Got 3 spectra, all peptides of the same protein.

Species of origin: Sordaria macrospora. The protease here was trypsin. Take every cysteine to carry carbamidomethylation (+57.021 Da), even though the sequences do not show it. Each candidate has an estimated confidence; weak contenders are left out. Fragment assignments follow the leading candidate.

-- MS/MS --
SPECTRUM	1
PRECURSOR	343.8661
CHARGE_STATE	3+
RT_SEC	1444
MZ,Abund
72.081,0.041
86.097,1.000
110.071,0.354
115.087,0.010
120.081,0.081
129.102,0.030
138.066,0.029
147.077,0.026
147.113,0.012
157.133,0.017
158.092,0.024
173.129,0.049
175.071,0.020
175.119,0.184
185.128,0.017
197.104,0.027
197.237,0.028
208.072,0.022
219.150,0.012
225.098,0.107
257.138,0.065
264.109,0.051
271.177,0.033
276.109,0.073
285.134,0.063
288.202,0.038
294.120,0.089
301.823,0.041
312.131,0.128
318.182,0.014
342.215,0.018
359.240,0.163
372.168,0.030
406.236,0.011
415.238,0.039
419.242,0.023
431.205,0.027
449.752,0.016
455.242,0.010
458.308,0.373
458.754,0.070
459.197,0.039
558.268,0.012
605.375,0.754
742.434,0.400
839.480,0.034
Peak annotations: 175.119 (y1 +R), 288.202 (y2 +I), 359.240 (y3 +A), 458.308 (y4 +V), 605.375 (y5 +F), 742.434 (y6 +H), 415.238 (y7 2+ +S), 458.754 (y8 2+ +S), 158.092 (y1-NH3), 271.177 (y2-NH3), 342.215 (y3-NH3), 406.236 (y7-H2O 2+), 449.752 (y8-H2O 2+), 173.129 (a2), 147.077 (internal SS-CO), 157.133 (internal AI-CO), 175.071 (internal SS), 185.128 (internal AI), 197.104 (internal SH-CO), 225.098 (internal SH), 257.138 (internal HF-CO), 285.134 (internal HF), 294.120 (internal SSH-H2O), 312.131 (internal SSH), 318.182 (internal FVA), 372.168 (internal SHF), 455.242 (internal HFVA), 459.197 (internal SSHF), 72.081 (Imm-V), 86.097 (Imm-L/I), 110.071 (Imm-H), 120.081 (Imm-F)
Top hit: LSSHFVAIR
Confidence: high
Alternative assignments: none in contention

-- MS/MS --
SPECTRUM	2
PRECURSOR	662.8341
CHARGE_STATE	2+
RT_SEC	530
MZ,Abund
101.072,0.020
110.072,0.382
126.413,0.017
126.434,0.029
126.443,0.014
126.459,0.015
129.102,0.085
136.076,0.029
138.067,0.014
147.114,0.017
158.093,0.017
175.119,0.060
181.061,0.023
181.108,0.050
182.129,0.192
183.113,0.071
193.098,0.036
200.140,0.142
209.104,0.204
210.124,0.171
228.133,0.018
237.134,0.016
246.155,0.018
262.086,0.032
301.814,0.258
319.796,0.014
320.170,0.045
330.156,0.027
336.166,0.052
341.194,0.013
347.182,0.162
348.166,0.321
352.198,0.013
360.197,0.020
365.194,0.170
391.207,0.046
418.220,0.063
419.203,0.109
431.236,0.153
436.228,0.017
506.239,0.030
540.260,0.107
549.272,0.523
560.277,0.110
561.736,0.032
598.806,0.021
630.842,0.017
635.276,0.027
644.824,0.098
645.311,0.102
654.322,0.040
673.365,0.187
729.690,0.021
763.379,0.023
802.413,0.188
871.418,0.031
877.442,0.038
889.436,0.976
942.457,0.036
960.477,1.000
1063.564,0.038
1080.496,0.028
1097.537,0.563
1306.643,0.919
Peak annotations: 175.119 (y1 +R), 246.155 (y2 +A), 360.197 (y3 +N), 431.236 (y4 +A), 560.277 (y5 +E), 673.365 (y6 +L), 802.413 (y7 +E), 889.436 (y8 +S), 960.477 (y9 +A), 1097.537 (y10 +H), 549.272 (y10 2+), 598.806 (y11 2+ +V), 228.133 (b2 +QV), 365.194 (b3 +H), 436.228 (b4 +A), 540.260 (b10 2+), 158.093 (y1-NH3), 871.418 (y8-H2O), 942.457 (y9-H2O), 1080.496 (y10-NH3), 210.124 (b2-H2O), 347.182 (b3-H2O), 348.166 (b3-NH3), 418.220 (b4-H2O), 419.203 (b4-NH3), 506.239 (b5-NH3), 635.276 (b6-NH3), 101.072 (a1), 200.140 (a2), 654.322 (parent-NH3 2+), 181.108 (internal HA-CO), 209.104 (internal HA), 237.134 (internal VH), 110.072 (Imm-H)
Top hit: QVHASELEANAR
Confidence: high
Alternative assignments: none in contention

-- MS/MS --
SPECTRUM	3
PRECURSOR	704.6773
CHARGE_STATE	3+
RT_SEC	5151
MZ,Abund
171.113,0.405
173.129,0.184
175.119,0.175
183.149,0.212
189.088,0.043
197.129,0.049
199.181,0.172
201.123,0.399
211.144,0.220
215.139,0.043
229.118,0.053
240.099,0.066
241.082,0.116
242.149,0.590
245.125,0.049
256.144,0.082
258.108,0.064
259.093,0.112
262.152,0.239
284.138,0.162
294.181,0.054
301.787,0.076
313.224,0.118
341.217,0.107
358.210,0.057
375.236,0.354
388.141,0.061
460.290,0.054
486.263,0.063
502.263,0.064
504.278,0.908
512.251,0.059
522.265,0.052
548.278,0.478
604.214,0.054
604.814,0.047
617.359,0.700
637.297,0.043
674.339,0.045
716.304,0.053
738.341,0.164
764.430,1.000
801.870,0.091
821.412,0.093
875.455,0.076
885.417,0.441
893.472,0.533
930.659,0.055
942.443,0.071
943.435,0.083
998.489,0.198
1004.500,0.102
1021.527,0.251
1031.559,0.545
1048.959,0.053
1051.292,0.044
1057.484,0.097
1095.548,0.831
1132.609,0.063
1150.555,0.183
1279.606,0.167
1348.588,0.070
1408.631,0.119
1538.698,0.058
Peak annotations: 175.119 (y1 +R), 262.152 (y2 +S), 375.236 (y3 +L), 504.278 (y4 +E), 617.359 (y5 +L), 764.430 (y6 +F), 893.472 (y7 +E), 1021.527 (y8 +Q), 1150.555 (y9 +E), 1279.606 (y10 +E), 171.113 (b2 +GL), 242.149 (b3 +A), 341.217 (b4 +V), 1348.588 (b12), 245.125 (y2-NH3), 358.210 (y3-NH3), 486.263 (y4-H2O), 875.455 (y7-H2O), 1004.500 (y8-NH3), 502.263 (y8-H2O 2+), 313.224 (a4), 173.129 (internal LS-CO), 201.123 (internal LS), 240.099 (internal EQ-H2O), 241.082 (internal EE-H2O), 258.108 (internal EQ), 259.093 (internal EE)
Top hit: GLAVFSEEEEQEFLELSR
Confidence: high
Alternative assignments: none in contention

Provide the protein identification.
DNA replication licensing factor MCM5 (SMACR_03239, A0A8S8ZY94).

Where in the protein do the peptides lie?
GLAVFSEEEEQEFLELSR (301-318), LSSHFVAIR (574-582), QVHASELEANAR (584-595).

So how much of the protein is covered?
39 of 724 residues (5%).